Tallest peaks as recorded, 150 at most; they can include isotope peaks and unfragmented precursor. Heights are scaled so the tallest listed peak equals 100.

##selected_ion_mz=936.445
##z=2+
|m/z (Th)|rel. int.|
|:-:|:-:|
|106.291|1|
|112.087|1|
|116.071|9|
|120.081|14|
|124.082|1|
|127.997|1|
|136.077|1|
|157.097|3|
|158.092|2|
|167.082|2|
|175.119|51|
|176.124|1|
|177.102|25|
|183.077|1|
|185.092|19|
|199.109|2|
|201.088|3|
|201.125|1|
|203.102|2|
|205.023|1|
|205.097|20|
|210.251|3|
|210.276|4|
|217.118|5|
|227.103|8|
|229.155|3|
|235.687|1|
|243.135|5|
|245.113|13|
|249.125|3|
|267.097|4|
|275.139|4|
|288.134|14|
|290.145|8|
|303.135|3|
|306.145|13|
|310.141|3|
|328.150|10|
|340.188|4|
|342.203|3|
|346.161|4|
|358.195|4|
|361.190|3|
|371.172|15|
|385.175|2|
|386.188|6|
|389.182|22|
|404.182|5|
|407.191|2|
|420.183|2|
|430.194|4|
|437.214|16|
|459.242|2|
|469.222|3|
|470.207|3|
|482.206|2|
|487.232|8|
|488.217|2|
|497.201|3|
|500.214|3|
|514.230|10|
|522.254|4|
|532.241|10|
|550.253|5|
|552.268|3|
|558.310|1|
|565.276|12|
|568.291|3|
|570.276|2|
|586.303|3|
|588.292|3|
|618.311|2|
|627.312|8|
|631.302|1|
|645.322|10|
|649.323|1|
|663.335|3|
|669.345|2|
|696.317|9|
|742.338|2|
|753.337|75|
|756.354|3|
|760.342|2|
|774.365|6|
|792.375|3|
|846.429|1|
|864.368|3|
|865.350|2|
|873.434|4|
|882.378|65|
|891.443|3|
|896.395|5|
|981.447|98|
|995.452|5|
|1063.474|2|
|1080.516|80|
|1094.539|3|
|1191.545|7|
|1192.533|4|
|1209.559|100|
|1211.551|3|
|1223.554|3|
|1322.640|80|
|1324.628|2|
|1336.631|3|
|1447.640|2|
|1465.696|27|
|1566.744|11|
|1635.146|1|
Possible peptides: {"GFTTE[+14.0157]LEVVEGMQFDR": "90%"}
Mods: methylation on E5; Formula: C82H126N20O28S; Bond coverage: 14 of 15; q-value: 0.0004; Precursor neutral mass: 1870.875 Da; Residues whose order the peaks leave open: G1-F2
Peak assignments:
y10: 1209.56
y8: 981.45
y9: 1080.52
y11: 1322.64
y6: 753.34
y7: 882.38
y1: 175.12
y12: 1465.70
a2: 177.10
b4-H2O: 389.18
b2: 205.10
int TT-H2O: 185.09
y3: 437.21
b3-H2O: 288.13
Imm-F: 120.08
b3: 306.15
int TE[+14.0157]: 245.11
y4: 565.28
y13: 1566.74
b6-H2O: 645.32
int TTE[+14.0157]-H2O: 328.15
b5-H2O: 532.24
y5: 696.32
y2: 290.15
int TE[+14.0157]-H2O: 227.10
y10-H2O: 1191.55
b7-H2O: 774.37
int TE[+14.0157]-CO: 217.12
int LE: 243.14
b5: 550.25
int TTE[+14.0157]: 346.16
b8-H2O: 873.43
int TE[+14.0157]L: 358.20
y10-NH3: 1192.53
int TE[+14.0157]L-H2O: 340.19
a5: 522.25
b7: 792.38
b8: 891.44
b6: 663.34
int LEV: 342.20
int FT: 249.13
y7-H2O: 864.37
y7-NH3: 865.35
int TTE[+14.0157]L: 459.24
y3-NH3: 420.18
b4: 407.19
y9-NH3: 1063.47
y1-NH3: 158.09
int TT: 203.10
Imm-R-NH3: 112.09
y1 isotope: 176.12

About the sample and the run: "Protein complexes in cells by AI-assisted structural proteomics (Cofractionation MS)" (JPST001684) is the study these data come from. The sample was sourced from Bacillus subtilis subsp. subtilis str. 168. B. subtilis 168 cells crosslinked in cell with DSSO or untreated, lysed, native size-exclusion co-fractionation, trypsin digestion, C18 cleanup; label-free LC-MS/MS on Q Exactive HF with Ultimate 3000, 90 min gradient; MaxQuant peak lists. Sample details: strain: 168. Proteins were cut into peptides with trypsin.